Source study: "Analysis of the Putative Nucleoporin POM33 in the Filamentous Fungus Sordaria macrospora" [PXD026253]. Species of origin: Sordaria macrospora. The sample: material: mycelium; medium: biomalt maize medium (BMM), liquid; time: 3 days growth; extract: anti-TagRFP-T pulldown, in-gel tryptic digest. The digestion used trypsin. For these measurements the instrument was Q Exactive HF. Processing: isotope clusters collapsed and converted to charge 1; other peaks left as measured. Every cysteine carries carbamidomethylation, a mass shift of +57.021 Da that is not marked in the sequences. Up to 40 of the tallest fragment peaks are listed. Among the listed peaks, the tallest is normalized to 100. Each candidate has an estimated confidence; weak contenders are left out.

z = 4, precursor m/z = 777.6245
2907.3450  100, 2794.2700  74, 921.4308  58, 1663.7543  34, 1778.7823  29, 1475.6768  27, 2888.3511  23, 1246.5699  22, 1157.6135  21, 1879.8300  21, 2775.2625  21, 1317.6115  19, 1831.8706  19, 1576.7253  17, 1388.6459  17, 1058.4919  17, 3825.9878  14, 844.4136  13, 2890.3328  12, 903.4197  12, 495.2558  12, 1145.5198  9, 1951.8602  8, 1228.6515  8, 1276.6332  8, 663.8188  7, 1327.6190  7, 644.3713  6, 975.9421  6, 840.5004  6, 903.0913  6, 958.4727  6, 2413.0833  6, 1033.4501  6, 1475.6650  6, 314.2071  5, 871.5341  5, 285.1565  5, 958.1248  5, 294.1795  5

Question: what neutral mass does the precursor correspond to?
3106.469 Da = 4 × (m/z − 1.00728).

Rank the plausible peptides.
  SLLSSRPVTTDATDSTSAATSHPDVDSNFK [very high, 99%]

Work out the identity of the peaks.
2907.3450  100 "y28", 2794.2700  74 "y27", 921.4308  58 "y8", 1663.7543  34 "y16", 1778.7823  29 "y17", 1475.6768  27 "y14", 2888.3511  23 "unassigned", 1246.5699  22 "y11", 1157.6135  21 "b11", 1879.8300  21 "y18", 2775.2625  21 "unassigned", 1317.6115  19 "y12", 1831.8706  19 "unassigned", 1576.7253  17 "y15", 1388.6459  17 "y13", 1058.4919  17 "y9", 3825.9878  14 "unassigned", 844.4136  13 "unassigned", 2890.3328  12 "y28-17", 903.4197  12 "y8-18", 495.2558  12 "y4", 1145.5198  9 "y10", 1951.8602  8 "unassigned", 1228.6515  8 "b12", 1276.6332  8 "unassigned", 663.8188  7 "unassigned", 1327.6190  7 "unassigned", 644.3713  6 "b6", 975.9421  6 "y19^2", 840.5004  6 "b8", 903.0913  6 "y26^3", 958.4727  6 "unassigned", 2413.0833  6 "unassigned", 1033.4501  6 "y20^2", 1475.6650  6 "unassigned", 314.2071  5 "b3", 871.5341  5 "unassigned", 285.1565  5 "unassigned", 958.1248  5 "unassigned", 294.1795  5 "y2"

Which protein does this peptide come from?
Transport protein USO1 (SMACR_09359, A0A8S8ZFR5), residues 1402 to 1431.

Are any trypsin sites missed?
Count: 0.